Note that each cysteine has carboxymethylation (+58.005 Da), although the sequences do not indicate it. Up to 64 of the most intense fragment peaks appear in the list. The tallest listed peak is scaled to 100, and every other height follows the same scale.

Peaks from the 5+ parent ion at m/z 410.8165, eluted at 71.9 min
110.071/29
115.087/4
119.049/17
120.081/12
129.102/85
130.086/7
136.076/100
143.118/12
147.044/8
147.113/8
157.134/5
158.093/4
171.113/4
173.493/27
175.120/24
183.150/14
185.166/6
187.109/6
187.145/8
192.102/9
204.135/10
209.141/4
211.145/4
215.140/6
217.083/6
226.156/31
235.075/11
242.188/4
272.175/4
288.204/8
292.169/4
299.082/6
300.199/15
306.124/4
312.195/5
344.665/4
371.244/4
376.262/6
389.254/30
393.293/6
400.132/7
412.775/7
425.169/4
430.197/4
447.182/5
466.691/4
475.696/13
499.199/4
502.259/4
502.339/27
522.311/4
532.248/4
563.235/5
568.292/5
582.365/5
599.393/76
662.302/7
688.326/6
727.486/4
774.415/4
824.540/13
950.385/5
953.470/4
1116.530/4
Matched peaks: 110.07 (immonium H) | 136.08 (immonium Y) | 143.12 (int GL-CO) | 158.09 (y(1)-NH3) | 171.11 (int GL) | 175.12 (y(1)) | 183.15 (int LP-CO) | 187.15 (int LT-CO) | 211.15 (int LP) | 215.14 (int LT) | 226.16 (int PK) | 288.20 (y(2)) | 299.08 (int CH) | 300.20 (y(5)²⁺) | 312.20 (int PLT) | 371.24 (y(3)-H2O) | 389.25 (y(3)) | 400.13 (int TCH) | 412.78 (y(7)²⁺) | 499.20 (int TCHV) | 502.26 (int HVQH) | 502.34 (y(4)) | 582.37 (y(5)-NH3) | 599.39 (y(5)) | 662.30 (b(11)²⁺) | 727.49 (y(6)) | 824.54 (y(7))
Call: YTCHVQHEGLPKPLTLR
Reliability: highly likely, 90%
Modifications: only the fixed ones
Error: -0.2 ppm
Intensity explained: 58%
Bond coverage: 7 of 16
Stretches of unproven order: Y1-L10

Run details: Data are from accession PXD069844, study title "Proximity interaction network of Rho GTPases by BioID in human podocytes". Sample: Homo sapiens. Sample conditions: material: immortalized podocytes, streptavidin pulldown; treatment: BioID bait Rac1; genotype: wild type. The digesting enzyme was trypsin. Instrument = Orbitrap Fusion.